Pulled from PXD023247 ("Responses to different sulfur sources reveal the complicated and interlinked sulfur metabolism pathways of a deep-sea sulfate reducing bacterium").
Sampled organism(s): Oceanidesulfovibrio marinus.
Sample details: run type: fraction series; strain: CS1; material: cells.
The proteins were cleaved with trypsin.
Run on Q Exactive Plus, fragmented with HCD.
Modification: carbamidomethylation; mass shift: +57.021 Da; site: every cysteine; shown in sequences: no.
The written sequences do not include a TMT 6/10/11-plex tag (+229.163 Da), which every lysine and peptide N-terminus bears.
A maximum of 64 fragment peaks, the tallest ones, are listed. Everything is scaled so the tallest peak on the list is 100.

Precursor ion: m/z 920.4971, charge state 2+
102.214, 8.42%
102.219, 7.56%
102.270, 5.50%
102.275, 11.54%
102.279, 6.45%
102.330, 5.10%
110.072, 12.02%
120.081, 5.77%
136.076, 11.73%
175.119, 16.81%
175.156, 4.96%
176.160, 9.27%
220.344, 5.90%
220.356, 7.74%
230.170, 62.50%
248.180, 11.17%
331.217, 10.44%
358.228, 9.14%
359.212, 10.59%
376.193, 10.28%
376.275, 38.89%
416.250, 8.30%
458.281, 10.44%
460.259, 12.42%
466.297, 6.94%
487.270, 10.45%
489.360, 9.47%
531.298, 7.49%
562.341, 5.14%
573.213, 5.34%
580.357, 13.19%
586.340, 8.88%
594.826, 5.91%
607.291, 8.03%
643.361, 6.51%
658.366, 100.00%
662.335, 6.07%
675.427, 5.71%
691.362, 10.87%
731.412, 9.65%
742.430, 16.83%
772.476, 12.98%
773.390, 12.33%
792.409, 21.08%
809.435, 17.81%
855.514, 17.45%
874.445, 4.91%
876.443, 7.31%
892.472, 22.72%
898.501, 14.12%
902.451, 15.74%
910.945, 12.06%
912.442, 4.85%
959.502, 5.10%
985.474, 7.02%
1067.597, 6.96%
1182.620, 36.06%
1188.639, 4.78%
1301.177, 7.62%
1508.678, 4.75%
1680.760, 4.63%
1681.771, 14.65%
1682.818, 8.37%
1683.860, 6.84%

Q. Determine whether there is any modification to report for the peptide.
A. The answer is no.

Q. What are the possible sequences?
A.
1. EVQGVLPDDPAPFAR - secure, 99%

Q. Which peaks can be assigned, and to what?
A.
imm. F 120.081
y1 175.119
intact tag 230.170
a1 331.217
b1 359.212
y3-NH3 376.193
b2 458.281
b3 586.340
b4 643.361
y6 658.366
b5 742.430
y7 773.390
b6 855.514
y9 985.474
b8 1067.597
b9 1182.620